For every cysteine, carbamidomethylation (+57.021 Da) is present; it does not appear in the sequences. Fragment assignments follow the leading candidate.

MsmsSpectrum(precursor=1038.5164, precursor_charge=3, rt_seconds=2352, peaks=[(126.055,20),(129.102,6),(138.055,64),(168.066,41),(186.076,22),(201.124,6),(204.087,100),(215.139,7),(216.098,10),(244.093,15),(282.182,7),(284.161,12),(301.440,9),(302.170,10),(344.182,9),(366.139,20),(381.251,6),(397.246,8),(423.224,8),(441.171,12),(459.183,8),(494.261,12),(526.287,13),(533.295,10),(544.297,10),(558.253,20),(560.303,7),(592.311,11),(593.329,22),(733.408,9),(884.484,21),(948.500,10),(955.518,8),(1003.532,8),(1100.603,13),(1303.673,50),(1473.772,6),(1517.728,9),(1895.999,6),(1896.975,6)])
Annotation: no ion series assigned
Best match: unidentified
Observed mass: 3112.527 Da

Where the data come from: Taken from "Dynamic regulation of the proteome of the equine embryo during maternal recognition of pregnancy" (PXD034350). The sample material stems from Equus caballus. Experimental condition: material: embryo (conceptus). Cleaved with trypsin. The measurements used Q Exactive HF as the mass spectrometer and HCD for fragmentation.